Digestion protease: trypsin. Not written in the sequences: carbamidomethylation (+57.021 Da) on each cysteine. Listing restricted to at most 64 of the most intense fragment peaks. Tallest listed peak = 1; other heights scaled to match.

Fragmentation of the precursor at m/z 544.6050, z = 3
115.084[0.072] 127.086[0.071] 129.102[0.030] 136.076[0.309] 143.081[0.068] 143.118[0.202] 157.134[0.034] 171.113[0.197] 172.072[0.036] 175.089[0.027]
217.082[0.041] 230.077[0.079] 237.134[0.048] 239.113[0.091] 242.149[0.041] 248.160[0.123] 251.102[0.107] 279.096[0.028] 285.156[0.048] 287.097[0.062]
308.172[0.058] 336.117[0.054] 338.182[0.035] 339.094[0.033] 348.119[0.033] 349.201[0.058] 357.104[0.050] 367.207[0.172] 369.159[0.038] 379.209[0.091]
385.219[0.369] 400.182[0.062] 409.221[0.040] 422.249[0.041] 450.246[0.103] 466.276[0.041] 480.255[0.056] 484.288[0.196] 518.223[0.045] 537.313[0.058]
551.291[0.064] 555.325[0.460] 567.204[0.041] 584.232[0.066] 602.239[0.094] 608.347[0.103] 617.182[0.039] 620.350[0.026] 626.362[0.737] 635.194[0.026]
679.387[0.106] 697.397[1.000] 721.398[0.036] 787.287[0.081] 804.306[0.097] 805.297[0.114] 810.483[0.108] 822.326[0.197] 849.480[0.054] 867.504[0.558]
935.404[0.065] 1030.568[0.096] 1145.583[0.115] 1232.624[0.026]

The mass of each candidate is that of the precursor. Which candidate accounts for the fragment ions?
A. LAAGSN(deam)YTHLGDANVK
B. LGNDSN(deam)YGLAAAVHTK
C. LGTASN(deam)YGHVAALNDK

B, i.e. LGNDSN(deam)YGLAAAVHTK. Matched ions (b and y): 0 for A, 18 for B and 1 for C.

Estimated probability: 0.98
Peak identities:
mz,ion
129.10,y1-H2O
136.08,Imm-Y
143.08,AA internal
143.12,a2
171.11,b2
172.07,GN internal
230.08,ND internal
237.13,VH internal
239.11,HT internal
242.15,GLA internal
248.16,y2
251.10,N(deam)Y-CO internal
279.10,N(deam)Y internal
285.16,b3
287.10,GND internal
308.17,AVH internal
336.12,N(deam)YG internal
338.18,VHT internal
349.20,y7++
367.21,y3-H2O
379.21,AAVH internal
385.22,y3
400.18,b4
409.22,AVHT internal
466.28,y4-H2O
484.29,y4
537.31,y5-H2O
555.33,y5
584.23,b6-H2O
602.24,b6
608.35,y6-H2O
626.36,y6
679.39,y7-H2O
697.40,y7
805.30,b8-NH3
810.48,y8
822.33,b8
867.50,y9
935.40,b9
1030.57,y10
1145.58,y11
1232.62,y12